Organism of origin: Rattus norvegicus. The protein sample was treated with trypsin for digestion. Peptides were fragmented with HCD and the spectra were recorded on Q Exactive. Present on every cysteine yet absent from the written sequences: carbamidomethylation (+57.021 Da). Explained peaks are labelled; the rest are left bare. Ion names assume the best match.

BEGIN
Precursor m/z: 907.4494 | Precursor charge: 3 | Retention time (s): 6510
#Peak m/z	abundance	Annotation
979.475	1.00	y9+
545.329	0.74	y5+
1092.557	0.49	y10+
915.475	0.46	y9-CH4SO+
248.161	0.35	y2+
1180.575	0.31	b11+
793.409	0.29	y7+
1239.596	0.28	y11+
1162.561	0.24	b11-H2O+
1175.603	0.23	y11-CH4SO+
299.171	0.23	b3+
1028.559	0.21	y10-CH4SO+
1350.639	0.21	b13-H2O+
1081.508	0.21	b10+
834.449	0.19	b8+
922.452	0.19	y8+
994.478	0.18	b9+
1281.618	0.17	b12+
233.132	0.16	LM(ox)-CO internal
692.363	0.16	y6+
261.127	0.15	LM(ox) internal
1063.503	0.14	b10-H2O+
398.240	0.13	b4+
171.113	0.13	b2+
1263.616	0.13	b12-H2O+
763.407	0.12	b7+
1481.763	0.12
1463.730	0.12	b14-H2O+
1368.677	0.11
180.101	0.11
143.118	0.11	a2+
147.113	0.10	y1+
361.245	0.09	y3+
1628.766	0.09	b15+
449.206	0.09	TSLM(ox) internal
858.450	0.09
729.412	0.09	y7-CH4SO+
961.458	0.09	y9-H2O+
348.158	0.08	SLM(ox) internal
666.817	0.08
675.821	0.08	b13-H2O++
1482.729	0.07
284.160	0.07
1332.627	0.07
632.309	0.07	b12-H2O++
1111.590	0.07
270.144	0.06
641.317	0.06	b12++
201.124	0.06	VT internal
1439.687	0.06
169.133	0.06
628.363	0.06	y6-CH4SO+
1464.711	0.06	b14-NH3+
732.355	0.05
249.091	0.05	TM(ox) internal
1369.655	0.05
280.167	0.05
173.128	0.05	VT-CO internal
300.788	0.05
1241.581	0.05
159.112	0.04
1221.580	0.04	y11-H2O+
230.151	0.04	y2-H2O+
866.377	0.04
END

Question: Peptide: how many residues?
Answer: A total of 25 residues.

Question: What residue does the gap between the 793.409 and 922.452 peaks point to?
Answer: Peak-to-peak difference 129.043; matches glutamate (E), residue mass 129.043.

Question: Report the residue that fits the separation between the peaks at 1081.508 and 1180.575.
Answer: Measured gap 99.067 versus residue mass 99.068: a match to valine (V).

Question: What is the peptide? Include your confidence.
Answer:
1. GLQVVEHACSVTSLM(ox)LGETM(ox)PSITK (confidence 99%)